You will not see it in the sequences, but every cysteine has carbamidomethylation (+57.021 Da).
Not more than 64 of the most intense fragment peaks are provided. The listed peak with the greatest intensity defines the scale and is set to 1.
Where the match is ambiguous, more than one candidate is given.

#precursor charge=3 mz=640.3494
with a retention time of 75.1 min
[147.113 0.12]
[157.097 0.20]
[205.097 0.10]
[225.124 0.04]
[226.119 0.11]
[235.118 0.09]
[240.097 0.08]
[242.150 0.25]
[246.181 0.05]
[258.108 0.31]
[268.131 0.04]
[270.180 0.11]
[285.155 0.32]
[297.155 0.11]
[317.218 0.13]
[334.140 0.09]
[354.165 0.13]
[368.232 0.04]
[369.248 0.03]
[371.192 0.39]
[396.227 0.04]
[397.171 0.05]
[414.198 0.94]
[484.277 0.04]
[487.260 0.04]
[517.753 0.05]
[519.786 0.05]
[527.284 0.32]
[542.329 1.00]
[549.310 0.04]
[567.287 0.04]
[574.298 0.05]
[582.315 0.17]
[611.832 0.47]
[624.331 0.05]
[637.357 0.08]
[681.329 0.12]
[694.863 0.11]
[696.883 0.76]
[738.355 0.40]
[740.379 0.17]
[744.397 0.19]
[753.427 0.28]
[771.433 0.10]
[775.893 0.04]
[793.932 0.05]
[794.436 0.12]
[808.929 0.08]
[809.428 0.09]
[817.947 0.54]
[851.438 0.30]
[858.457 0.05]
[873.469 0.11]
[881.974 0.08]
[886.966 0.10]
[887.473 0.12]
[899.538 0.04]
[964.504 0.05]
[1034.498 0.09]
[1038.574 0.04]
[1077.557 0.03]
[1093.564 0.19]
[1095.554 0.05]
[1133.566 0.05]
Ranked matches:
  [+43.0058]-LQELLGPSPQRDPQAVK (almost certain, 99%)
Formula: C83H139N25O27 | Monoisotopic mass: 1918.0272 Da | Error: -0.4 ppm | Bonds covered: 11 of 16 | Order taken from the database: L5-G6, P9-D12, P13-Q14
Annotation: 147.113 [y1]; 157.097 [b1]; 226.119 [int PQ]; 240.097 [int QE-H2O]; 246.181 [y2]; 258.108 [int QE]; 268.131 [b2-NH3]; 285.155 [b2]; 297.155 [int PQA]; 317.218 [y3]; 371.192 [int QEL]; 396.227 [int PQAV]; 397.171 [b3-NH3]; 414.198 [b3]; 484.277 [int QELL]; 519.786 [y9^2+]; 527.284 [b4]; 542.329 [y5]; 611.832 [y11^2+]; 681.329 [int PSPQRD]; 696.883 [y13^2+]; 753.427 [y14^2+]; 794.436 [b7]; 809.428 [y15-NH3^2+]; 817.947 [y15^2+]; 873.469 [y16-NH3^2+]; 881.974 [y16^2+]; 886.966 [b16^2+]; 887.473 [b16^2+ iso1]; 1038.574 [y9]

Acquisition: The biological material was derived from Homo sapiens. The peptides come from proteins digested with trypsin. Tandem mass spectra were obtained by HCD.